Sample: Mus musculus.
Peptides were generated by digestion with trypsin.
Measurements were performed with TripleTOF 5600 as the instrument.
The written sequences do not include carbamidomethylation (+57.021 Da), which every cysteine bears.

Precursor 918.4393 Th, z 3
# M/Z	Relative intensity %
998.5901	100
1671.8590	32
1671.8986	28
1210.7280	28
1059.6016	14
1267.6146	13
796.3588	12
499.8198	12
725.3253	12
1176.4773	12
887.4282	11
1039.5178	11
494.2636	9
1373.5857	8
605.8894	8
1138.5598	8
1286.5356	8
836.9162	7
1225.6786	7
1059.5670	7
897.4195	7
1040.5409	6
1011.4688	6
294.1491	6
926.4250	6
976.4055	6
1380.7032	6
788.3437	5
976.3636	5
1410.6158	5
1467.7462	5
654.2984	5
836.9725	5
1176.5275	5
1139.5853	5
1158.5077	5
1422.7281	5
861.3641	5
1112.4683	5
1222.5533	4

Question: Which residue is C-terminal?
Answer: Lysine, written K.

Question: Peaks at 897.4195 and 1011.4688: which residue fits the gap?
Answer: Gap 114.0493: asparagine (N), residue mass 114.0429.

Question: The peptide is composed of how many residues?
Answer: It contains 26 residues.

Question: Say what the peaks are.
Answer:
  1267.6146 b12
  796.3588 y7
  725.3253 y6
  1039.5178 b10
  494.2636 y4
  1373.5857 y13
  1286.5356 y12
  897.4195 y8
  1011.4688 y9
  294.1491 y2
  926.4250 b9
  1380.7032 b13
  1467.7462 b14
  654.2984 y5
  1158.5077 y10
  1222.5533 y12-CH4SO

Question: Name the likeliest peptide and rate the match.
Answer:
  FEALAAHDALVELSGAM[+15.9949]NTAACSLM[+15.9949]K	firm, 99%

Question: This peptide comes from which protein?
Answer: Fumarate hydratase, mitochondrial (Fh, P97807), residues 309 to 334.

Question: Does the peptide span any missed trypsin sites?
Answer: No missed sites.